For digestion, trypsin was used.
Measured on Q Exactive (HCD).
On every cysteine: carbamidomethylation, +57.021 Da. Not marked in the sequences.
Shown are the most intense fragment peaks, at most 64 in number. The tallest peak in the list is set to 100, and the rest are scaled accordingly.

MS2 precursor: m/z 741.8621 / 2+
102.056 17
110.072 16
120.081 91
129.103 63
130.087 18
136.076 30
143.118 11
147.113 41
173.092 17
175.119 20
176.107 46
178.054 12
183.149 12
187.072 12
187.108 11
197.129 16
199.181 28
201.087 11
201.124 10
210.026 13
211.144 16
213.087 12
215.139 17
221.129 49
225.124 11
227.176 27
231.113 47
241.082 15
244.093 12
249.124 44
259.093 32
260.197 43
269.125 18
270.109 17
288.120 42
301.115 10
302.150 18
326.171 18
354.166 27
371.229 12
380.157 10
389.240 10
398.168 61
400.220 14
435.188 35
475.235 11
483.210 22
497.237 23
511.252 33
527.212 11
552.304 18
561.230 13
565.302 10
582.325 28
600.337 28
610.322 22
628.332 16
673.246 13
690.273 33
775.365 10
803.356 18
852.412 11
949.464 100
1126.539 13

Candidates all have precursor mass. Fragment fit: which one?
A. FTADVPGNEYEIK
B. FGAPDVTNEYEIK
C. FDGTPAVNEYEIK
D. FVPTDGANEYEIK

The answer is A, FTADVPGNEYEIK. Matching b and y ions: 9 for A, 4 for B, 4 for C and 4 for D.

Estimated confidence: very strong
Ions assigned: 147.113 y1, 260.197 y2, 389.240 y3, 552.304 y4, 852.412 y7, 949.464 y8, 475.235 y8^2, 249.124 b2, 435.188 b4, 129.103 y1-H2O, 130.087 y1-NH3, 371.229 y3-H2O, 231.113 b2-H2O, 302.150 b3-H2O, 221.129 a2, 269.125 internal PGN, 270.109 internal TAD-H2O, 288.120 internal TAD, 301.115 internal GNE, 398.168 internal PGNE, 561.230 internal PGNEY, 690.273 internal PGNEYE, 102.056 E immonium, 120.081 F immonium, 136.076 Y immonium